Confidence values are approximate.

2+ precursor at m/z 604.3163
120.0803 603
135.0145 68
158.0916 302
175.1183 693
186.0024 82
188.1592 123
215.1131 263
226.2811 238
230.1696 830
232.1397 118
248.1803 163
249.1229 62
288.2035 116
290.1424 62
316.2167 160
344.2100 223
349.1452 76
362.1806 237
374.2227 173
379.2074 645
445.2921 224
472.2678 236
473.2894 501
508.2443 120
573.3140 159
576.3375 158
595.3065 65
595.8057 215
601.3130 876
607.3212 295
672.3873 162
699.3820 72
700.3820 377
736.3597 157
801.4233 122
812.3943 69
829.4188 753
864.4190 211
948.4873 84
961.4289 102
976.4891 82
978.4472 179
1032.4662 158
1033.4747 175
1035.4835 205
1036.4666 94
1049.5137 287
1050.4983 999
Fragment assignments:
175.1183 → y1
232.1397 → y2
379.2074 → y3
508.2443 → y4
607.3212 → y5
736.3597 → y6
864.4190 → y7
344.2100 → b1
472.2678 → b2
601.3130 → b3
700.3820 → b4
829.4188 → b5
976.4891 → b6
158.0916 → y1-NH3
215.1131 → y2-NH3
362.1806 → y3-NH3
812.3943 → b5-NH3
316.2167 → a1
573.3140 → a3
672.3873 → a4
801.4233 → a5
595.3065 → precursor-H2O++
595.8057 → precursor-NH3++
120.0803 → imm. F
230.1696 → tag ion
Assignment: (tmt)-NQEVEFGR (99%)
PTMs: a TMT 6/10/11-plex tag on the N-terminus
Mass error: -1.3 ppm
Backbone bonds with an ion: 7 of 7
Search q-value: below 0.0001
Source protein: Iron-responsive element-binding protein 2 (IREB2, P48200)
Location: 217-224
Protein's organism: Homo sapiens
Observed mass: 1206.618 Da
Stretches of unproven order: none

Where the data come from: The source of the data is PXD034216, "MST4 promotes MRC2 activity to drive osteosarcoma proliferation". The sample under study is from Homo sapiens. Digested with trypsin. These are HCD spectra acquired on Orbitrap Fusion.